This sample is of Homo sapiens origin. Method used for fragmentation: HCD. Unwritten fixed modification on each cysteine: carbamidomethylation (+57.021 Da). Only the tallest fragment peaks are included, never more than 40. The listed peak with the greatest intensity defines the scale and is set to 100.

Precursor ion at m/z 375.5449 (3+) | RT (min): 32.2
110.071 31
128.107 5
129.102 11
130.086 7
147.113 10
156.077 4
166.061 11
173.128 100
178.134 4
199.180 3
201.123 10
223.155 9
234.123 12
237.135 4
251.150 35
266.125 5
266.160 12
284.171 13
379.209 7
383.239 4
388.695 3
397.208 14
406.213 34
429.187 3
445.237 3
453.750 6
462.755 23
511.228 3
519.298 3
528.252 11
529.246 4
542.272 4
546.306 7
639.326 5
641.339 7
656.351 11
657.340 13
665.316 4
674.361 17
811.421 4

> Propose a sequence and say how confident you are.
1. SLLHQYVHK, 99%

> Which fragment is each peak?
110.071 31 immonium H
128.107 5 none
129.102 11 y1-H2O
130.086 7 y1-NH3
147.113 10 y1
156.077 4 none
166.061 11 none
173.128 100 a2
178.134 4 none
199.180 3 none
201.123 10 b2
223.155 9 internal-LH-CO
234.123 12 none
237.135 4 internal-VH
251.150 35 internal-LH
266.125 5 internal-HQ
266.160 12 y2-H2O
284.171 13 y2
379.209 7 internal-LHQ
383.239 4 y3
388.695 3 none
397.208 14 none
406.213 34 y6^2
429.187 3 internal-HQY
445.237 3 none
453.750 6 none
462.755 23 y7^2
511.228 3 none
519.298 3 y8^2
528.252 11 none
529.246 4 none
542.272 4 internal-LHQY
546.306 7 y4
639.326 5 none
641.339 7 none
656.351 11 none
657.340 13 y5-NH3
665.316 4 none
674.361 17 y5
811.421 4 y6

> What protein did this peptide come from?
Ras-related protein Rab-7b (RAB7B, Q96AH8), residues 23 to 31.